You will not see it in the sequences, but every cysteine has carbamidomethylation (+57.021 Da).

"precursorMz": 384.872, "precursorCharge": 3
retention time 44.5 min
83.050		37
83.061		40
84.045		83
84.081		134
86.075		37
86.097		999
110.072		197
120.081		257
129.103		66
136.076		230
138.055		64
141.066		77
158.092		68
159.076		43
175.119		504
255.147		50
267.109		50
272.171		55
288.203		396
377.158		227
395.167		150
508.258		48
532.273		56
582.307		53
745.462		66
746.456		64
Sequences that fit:
1. HEQLIEDIR	99%
Molecular formula: C49H81N15O17 | Monoisotopic mass: 1151.5935 Da | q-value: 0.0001 | Observed mass: 1151.594 Da | Residues the ladder does not order: H1-E2, E6-D7
Peak identities: 84.045 is imm E-H2O | 86.097 is imm L/I | 110.072 is imm H | 158.092 is y1-NH3 | 175.119 is y1 | 267.109 is b2 | 288.203 is y2 | 377.158 is b3-H2O | 395.167 is b3 | 532.273 is y4

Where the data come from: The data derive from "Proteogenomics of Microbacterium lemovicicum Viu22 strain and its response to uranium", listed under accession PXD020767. The sample analysed here came from Microbacterium sp. LEw-1055. The sample: strain: Viu22. The proteins had been digested by trypsin. The instrument was Q Exactive HF.